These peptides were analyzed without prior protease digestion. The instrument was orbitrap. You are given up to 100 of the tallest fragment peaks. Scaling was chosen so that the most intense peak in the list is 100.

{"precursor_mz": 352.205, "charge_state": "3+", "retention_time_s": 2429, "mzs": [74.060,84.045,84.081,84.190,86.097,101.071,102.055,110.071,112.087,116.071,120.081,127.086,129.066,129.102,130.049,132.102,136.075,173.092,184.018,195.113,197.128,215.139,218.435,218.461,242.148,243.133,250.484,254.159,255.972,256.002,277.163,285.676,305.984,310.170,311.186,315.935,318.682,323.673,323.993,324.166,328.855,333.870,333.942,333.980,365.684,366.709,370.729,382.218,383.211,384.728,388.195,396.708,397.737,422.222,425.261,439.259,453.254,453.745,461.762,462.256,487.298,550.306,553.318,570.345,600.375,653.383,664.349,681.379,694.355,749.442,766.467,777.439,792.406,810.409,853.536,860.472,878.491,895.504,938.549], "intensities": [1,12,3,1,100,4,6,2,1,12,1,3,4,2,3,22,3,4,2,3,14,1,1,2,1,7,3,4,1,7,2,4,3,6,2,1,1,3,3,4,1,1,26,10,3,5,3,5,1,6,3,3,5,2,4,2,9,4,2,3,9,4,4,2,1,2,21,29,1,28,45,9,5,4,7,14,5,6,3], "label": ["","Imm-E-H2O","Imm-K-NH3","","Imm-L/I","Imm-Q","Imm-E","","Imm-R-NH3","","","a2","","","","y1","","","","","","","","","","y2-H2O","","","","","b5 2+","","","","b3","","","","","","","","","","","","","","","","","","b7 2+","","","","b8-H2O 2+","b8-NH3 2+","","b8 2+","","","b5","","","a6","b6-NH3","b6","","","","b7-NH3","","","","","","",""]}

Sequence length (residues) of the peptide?
The peptide is 9 residues long.

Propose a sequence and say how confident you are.
GPRKNQIEI 98%